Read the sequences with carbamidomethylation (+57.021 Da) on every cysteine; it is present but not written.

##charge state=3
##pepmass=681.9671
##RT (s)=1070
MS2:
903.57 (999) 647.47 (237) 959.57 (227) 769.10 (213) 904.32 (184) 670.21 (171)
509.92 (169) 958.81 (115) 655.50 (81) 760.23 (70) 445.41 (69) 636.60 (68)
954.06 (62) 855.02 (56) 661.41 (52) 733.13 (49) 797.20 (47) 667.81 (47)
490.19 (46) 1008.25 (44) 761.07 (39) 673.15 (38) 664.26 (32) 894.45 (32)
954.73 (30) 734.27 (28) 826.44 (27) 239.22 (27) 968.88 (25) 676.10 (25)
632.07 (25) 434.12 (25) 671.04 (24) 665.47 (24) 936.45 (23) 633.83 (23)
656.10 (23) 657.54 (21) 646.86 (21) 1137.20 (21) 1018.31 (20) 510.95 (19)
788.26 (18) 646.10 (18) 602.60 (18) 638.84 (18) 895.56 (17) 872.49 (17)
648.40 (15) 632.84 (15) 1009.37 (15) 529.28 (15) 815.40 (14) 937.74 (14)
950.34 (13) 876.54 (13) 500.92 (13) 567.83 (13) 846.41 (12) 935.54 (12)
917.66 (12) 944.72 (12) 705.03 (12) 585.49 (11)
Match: HTPGDQDCDELGRETGTR
Probability: 0.99
PTMs: only the fixed ones
Molecular formula: C79H126N28O34S
Calculated monoisotopic mass: 2042.8712 Da
Precursor mass error: +4.0 ppm
Explained intensity: 50%
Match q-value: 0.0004
From protein: Chromosome transmission fidelity protein 8 homolog (CHTF8, P0CG13)
Measured neutral mass: 2042.879 Da
Explained peaks: 903.57 y(16)++; 647.47 y(11)++; 769.10 y(13)++; 509.92 y(9)++; 445.41 y(8)++; 954.06 y(17)++; 855.02 y(15)++; 490.19 b(5)-H2O; 826.44 y(14)++; 239.22 b(2); 676.10 prec-H2O+++; 434.12 y(4)

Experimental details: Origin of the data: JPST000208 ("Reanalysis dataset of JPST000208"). Species: Homo sapiens. The sample: material: cultured cells; health: colorectal cancer; mixed cell lines: SW480 (non-metastatic) and SW620 (metastatic). Protease for the digest: trypsin. The instrument used was LTQ Orbitrap Velos. MS2 resolution: low (0.5 m/z tolerance).